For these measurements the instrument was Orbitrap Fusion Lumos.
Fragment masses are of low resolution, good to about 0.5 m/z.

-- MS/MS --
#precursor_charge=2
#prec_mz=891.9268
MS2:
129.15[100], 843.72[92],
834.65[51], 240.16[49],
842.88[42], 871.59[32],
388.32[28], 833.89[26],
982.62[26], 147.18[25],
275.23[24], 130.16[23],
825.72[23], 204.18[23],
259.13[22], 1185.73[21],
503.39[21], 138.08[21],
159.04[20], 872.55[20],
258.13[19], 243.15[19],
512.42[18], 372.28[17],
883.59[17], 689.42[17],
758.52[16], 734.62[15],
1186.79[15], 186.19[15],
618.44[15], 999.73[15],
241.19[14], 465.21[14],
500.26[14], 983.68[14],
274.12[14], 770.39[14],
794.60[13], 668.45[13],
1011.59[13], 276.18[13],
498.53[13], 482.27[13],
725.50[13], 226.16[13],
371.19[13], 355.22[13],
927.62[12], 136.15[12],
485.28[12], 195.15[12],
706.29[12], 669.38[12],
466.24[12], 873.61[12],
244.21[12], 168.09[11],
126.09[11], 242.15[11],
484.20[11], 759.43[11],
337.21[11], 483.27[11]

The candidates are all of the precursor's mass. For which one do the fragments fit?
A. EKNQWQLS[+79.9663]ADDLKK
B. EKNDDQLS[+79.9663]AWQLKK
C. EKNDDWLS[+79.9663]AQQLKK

Choice A, EKNQWQLS[+79.9663]ADDLKK.

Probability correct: 99%
Annotated peaks:
- y1-H2O, 129.15
- y1, 147.18
- immonium W, 159.04
- b2-H2O, 240.16
- b2, 258.13
- y2, 275.23
- b3-NH3, 355.22
- b3, 372.28
- y3, 388.32
- b4-H2O, 482.27
- y8(2+) or y4-H2O, 485.28
- b4, 500.26
- y4, 503.39
- y5, 618.44
- b5-H2O, 668.45
- y6, 689.42
- y7-H3PO4, 758.52
- precursor-H3PO4(2+), 842.88
- y8-H3PO4, 871.59
- y8-H3PO4 isotope, 872.55
- b7, 927.62
- y10-H3PO4, 1185.73
- y10-H3PO4 isotope, 1186.79